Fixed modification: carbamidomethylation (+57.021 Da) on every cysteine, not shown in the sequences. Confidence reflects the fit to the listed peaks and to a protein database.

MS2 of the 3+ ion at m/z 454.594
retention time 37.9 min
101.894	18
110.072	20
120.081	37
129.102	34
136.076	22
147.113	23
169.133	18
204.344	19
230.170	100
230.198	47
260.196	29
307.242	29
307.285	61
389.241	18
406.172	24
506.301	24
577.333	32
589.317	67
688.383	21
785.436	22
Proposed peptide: KYTLAPVAEELK [secure]
Monoisotopic mass: 1360.7602 Da | Explained intensity: 44% | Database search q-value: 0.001 | Measured neutral mass: 1360.760 Da
Explained peaks: {"y1-H2O": 129.102, "imm. Y": 136.076, "y1": 147.113, "y2": 260.196, "y3": 389.241, "b4": 506.301, "b5": 577.333, "y5": 589.317, "y6": 688.383, "y7": 785.436}

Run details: Biological source: Ixodes ricinus. Pooled ticks were crushed in PBS with protease inhibitor, then reduced, alkylated and cleaned by SP3. Trypsin/Lys-C digest; nano C18 LC with a 66 min gradient; Q Exactive data-dependent acquisition, top 12. Experimental condition: material: whole tick protein extract (pooled ticks). Cleavage enzyme: trypsin. Which instrument and fragmentation? Q Exactive HF and HCD.